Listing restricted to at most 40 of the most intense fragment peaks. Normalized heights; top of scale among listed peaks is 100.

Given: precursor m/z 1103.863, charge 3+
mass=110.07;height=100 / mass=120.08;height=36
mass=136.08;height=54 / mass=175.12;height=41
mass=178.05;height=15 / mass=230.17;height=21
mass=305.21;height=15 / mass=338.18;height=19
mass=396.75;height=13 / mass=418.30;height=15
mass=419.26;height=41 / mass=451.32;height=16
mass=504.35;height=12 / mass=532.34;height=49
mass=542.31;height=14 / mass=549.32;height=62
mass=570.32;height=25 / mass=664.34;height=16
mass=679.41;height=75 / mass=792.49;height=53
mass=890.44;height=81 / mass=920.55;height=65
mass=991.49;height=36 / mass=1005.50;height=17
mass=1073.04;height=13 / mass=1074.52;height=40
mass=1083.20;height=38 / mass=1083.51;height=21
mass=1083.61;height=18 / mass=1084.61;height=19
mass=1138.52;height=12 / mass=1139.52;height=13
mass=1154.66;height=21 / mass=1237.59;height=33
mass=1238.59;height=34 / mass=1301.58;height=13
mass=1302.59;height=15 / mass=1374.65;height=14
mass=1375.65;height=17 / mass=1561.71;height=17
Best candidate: [TMTpro]-NIFLQYASTEVDGEHYM[Oxidation]TPEDFVQR
P(correct): 99%
Mods: a TMTpro tag on the N-terminus and oxidation on M17 | Protein's organism: Mus musculus | Observed mass: 3308.567 Da
Peaks accounted for: H immonium 110.07; F immonium 120.08; Y immonium 136.08; y1 175.12; cleaved tag 305.21; b1 419.26; a2 504.35; b2 532.34; y4 549.32; y5 664.34; b3 679.41; b4 792.49; y7 890.44; b5 920.55; y8 991.49; y9-CH4SO 1074.52; b6 1083.61; b6 iso1 1084.61; y9 1138.52; y9 iso1 1139.52; b7 1154.66; y10-CH4SO 1237.59; y10-CH4SO iso1 1238.59; y10 1301.58; y10 iso1 1302.59; y11-CH4SO 1374.65; y11-CH4SO iso1 1375.65

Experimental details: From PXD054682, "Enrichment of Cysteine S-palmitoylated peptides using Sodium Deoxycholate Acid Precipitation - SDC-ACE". Species in the dataset: Acyrthosiphon pisum and Mus musculus. Conditions of this sample: material: tissue membrane protein fraction (pooled TMT mix of six tissues); tmt channels: kidney, heart, brain, liver, brown adipose tissue, white adipose tissue (2 replicates each), tissue mixture; extract: SDC-ACE enriched de-palmitoylated peptides; method: TMTpro labelling, high pH RP fractionation, Orbitrap Exploris 480, HCD; fraction: high pH fraction 05. The proteins were cleaved with trypsin. The peptide ions were fragmented by HCD.